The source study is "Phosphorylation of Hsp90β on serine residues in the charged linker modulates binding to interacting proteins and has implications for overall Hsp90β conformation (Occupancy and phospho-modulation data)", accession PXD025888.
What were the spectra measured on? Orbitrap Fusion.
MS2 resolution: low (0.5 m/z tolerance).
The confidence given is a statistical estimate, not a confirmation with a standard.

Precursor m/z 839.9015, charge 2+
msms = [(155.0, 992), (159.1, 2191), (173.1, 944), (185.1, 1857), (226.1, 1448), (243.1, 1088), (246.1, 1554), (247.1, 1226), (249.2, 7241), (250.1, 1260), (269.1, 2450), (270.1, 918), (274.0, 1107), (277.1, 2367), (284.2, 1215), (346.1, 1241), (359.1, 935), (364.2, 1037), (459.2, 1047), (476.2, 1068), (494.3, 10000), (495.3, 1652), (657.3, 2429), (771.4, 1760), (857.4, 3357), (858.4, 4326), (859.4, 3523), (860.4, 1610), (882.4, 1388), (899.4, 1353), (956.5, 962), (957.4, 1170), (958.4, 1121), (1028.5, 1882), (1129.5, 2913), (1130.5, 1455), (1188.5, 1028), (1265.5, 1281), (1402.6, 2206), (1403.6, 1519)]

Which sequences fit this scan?
YISWTEQNYPQGGK(+8), almost certain, 99%

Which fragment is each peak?
155.0,y1
159.1,imm(W)
249.2,a2
269.1,y3
277.1,b2
346.1,b3-H2O
364.2,b3
476.2,y5-H2O
494.3,y5
495.3,y5 13C
657.3,y6
771.4,y7
882.4,y8-NH3
899.4,y8
1028.5,y9
1129.5,y10
1130.5,y10 13C
1265.5,b10-NH3
1402.6,y12
1403.6,y12 13C

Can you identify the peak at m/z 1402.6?
mz=1402.6; ion=y12; description=the last 12 residues (SWTEQNYPQGGK), charge 1+

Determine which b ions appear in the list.
b2 and b3.